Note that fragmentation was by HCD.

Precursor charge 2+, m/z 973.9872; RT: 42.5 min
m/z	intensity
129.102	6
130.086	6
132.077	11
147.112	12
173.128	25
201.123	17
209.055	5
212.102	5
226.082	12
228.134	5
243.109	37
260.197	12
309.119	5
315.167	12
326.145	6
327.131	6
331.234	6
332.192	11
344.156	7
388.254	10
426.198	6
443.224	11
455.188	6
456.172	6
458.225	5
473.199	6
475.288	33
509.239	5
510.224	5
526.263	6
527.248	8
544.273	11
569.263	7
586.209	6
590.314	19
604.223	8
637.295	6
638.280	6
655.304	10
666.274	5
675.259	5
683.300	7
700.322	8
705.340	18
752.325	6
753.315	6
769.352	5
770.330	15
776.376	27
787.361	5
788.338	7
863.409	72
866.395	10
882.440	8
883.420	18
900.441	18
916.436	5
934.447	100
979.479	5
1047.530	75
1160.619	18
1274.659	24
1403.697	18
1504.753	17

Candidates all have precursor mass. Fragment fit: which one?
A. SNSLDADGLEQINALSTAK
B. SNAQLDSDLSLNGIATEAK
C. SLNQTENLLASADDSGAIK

SLNQTENLLASADDSGAIK (C). Matched b and y ions by option: 1 for A, 1 for B and 21 for C.

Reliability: 99%
Ion assignments:
y1	147.11
y2	260.20
y3	331.23
y4	388.25
y5	475.29
y6	590.31
y7	705.34
y8	776.38
y9	863.41
y10	934.45
y11	1047.53
y12	1160.62
y13	1274.66
y14	1403.70
y15	1504.75
b2	201.12
b3	315.17
b4	443.22
b5	544.27
b7	787.36
b8	900.44
y1-H2O	129.10
y1-NH3	130.09
y10-H2O	916.44
b4-NH3	426.20
b5-H2O	526.26
b5-NH3	527.25
b6-H2O	655.30
b7-H2O	769.35
b7-NH3	770.33
b8-H2O	882.44
b8-NH3	883.42
a2	173.13
internal LN	228.13
internal NQ	243.11
internal NQT-H2O	326.15
internal NQT	344.16
internal TENL	458.23
internal NQTE	473.20